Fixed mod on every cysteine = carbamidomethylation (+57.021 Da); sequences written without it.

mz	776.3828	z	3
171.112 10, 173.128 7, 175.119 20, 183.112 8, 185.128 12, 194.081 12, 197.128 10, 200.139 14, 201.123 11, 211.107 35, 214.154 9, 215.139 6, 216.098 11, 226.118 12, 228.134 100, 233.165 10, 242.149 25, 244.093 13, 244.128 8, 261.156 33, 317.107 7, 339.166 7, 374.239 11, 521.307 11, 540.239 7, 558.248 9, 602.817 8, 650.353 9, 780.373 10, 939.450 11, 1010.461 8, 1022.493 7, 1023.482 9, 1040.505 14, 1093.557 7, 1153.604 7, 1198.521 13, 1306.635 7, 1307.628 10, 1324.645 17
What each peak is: none
Call: unassigned

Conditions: The material is from Homo sapiens. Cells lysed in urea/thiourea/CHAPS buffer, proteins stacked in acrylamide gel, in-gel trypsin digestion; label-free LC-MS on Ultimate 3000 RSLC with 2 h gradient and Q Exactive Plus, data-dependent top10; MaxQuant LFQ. Experimental condition: strain: UM-UC-3; material: cultured cells; genotype: empty vector control; health: urothelial carcinoma; medium: DMEM GlutaMAX with 10% fetal calf serum. For digestion, trypsin was used. Fragmentation used: HCD.